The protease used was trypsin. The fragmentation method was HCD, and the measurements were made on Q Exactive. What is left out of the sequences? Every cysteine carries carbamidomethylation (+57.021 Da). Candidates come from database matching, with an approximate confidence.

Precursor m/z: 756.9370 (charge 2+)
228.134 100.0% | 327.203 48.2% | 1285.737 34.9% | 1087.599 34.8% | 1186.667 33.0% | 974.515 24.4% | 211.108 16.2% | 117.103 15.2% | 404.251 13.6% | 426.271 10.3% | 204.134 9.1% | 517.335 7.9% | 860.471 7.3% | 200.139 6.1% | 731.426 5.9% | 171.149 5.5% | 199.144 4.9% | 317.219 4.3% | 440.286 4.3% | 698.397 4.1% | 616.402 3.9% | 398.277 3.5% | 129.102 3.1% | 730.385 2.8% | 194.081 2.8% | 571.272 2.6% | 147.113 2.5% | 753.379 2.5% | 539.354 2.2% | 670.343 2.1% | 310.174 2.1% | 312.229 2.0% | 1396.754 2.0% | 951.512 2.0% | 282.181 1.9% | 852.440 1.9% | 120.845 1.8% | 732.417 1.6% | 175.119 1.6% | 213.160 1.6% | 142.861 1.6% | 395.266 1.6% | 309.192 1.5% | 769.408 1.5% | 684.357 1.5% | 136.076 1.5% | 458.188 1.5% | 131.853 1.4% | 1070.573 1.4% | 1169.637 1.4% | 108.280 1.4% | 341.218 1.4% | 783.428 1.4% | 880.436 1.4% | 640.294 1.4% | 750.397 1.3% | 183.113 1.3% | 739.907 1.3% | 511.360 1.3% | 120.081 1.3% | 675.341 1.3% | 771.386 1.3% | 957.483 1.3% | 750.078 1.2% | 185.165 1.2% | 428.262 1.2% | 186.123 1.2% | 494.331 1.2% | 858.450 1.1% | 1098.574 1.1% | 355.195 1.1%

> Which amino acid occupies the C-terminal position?
Lysine, symbol K.

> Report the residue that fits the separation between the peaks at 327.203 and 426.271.
The gap equals 99.068 and corresponds to valine (V), which has a residue mass of 99.068.

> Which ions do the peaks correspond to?
147.113 -> y(1); 204.134 -> y(2); 317.219 -> y(3); 404.251 -> y(4); 517.335 -> y(5); 616.402 -> y(6); 731.426 -> y(7); 860.471 -> y(8); 974.515 -> y(9); 1087.599 -> y(10); 1186.667 -> y(11); 1285.737 -> y(12); 228.134 -> b(2); 327.203 -> b(3); 426.271 -> b(4); 539.354 -> b(5); 129.102 -> y(1)-H2O; 186.123 -> y(2)-H2O; 957.483 -> y(9)-NH3; 1070.573 -> y(10)-NH3; 1169.637 -> y(11)-NH3; 698.397 -> y(13)-H2O^2+; 211.108 -> b(2)-NH3; 309.192 -> b(3)-H2O; 310.174 -> b(3)-NH3; 880.436 -> b(8)-NH3; 200.139 -> a(2); 398.277 -> a(4); 511.360 -> a(5); 171.149 -> internal VV-CO; 185.165 -> internal VL-CO; 199.144 -> internal VV; 213.160 -> internal VL; 312.229 -> internal VVL; 440.286 -> internal QVVL; 458.188 -> internal NEDV

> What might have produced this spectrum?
{"VQVVLNEDVLSLGK": "99%"}

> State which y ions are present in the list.
y1, y2, y3, y4, y5, y6, y7, y8, y9, y10, y11 and y12.

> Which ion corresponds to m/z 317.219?
The peak at m/z 317.219 comes from y(3), that is, the last 3 residues (LGK), charge 1+.

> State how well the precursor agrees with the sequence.
The deviation from the calculated m/z of 756.9352 is +2.3 ppm.

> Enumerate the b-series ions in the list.
b2, b3, b4 and b5.